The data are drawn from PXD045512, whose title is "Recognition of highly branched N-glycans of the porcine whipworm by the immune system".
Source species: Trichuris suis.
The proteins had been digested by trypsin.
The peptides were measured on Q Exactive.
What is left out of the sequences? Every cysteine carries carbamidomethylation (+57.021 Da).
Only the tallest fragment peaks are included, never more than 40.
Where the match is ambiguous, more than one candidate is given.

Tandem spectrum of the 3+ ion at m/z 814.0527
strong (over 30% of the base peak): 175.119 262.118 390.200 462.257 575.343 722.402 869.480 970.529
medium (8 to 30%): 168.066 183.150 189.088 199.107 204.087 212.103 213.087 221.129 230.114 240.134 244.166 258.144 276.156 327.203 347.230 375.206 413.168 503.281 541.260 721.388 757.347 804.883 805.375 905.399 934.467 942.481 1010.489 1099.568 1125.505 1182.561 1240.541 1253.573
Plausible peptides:
  TSTQLAHGVDDDTETFFIDTVK: very high, 99%
Modified residues: none | Elemental formula: C106H162N26O40 | Monoisotopic mass: 2439.1442 Da | Mass error: -3.2 ppm | Share of listed intensity explained: 44% | Protein: fumarate reductase (NADH) (M513_05825, A0A085NAE4) | Residues: 81-102 | Protein's organism: Trichuris suis | Precursor neutral mass: 2439.136 Da | Residues the ladder does not order: T1-S2, T3-D10, T20-K22
Fragment assignments:
347.230 → y(3)
462.257 → y(4)
575.343 → y(5)
722.402 → y(6)
869.480 → y(7)
970.529 → y(8)
1099.568 → y(9)
189.088 → b(2)
1010.489 → b(10)
1125.505 → b(11)
1240.541 → b(12)
212.103 → int TQ-H2O
230.114 → int TQ